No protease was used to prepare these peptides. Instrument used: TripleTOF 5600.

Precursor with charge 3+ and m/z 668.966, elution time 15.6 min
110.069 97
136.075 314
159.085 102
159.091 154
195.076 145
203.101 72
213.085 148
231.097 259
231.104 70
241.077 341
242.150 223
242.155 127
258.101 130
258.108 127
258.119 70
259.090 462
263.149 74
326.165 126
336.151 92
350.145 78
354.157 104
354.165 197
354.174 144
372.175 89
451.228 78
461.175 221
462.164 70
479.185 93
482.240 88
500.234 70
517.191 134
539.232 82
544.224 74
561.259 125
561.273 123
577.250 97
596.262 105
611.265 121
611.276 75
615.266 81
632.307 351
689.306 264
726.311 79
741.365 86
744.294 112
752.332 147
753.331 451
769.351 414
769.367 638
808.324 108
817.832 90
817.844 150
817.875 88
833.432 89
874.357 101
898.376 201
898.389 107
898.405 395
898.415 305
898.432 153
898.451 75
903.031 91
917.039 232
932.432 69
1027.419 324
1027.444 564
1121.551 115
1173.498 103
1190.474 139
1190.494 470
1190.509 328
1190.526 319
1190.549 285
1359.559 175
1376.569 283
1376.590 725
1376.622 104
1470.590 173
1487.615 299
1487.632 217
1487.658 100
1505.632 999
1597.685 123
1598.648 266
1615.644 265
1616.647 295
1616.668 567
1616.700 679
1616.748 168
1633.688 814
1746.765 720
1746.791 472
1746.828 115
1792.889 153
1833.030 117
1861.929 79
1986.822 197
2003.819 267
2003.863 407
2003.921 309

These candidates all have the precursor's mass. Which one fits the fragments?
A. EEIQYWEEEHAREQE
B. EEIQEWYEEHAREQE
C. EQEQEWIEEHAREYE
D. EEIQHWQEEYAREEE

Choose B, EEIQEWYEEHAREQE.

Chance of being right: 99%
Peak labels:
110.069	imm(H)
136.075	imm(Y)
159.091	imm(W)
231.097	a(2)
241.077	b(2)-18
242.150	int(IQ)
258.108	y(2)-18
259.090	b(2)
350.145	int(WY)
354.165	b(3)-18
372.175	b(3)
461.175	int(EWY-18)
479.185	int(EWY)
500.234	b(4)
544.224	y(4)-17
561.259	y(4)
611.265	b(5)-18
615.266	y(5)-17
632.307	y(5)
744.294	y(11)-18^2
752.332	y(6)-17
753.331	y(11)^2
769.351	y(6)
808.324	y(12)-18^2
898.405	y(7)
1027.444	y(8)
1173.498	y(9)-17
1190.509	y(9)
1359.559	y(10)-17
1376.590	y(10)
1487.615	y(11)-18
1505.632	y(11)
1615.644	y(12)-18
1616.647	y(12)-18 iso1
1616.668	y(12)-17
1633.688	y(12)
1746.765	y(13)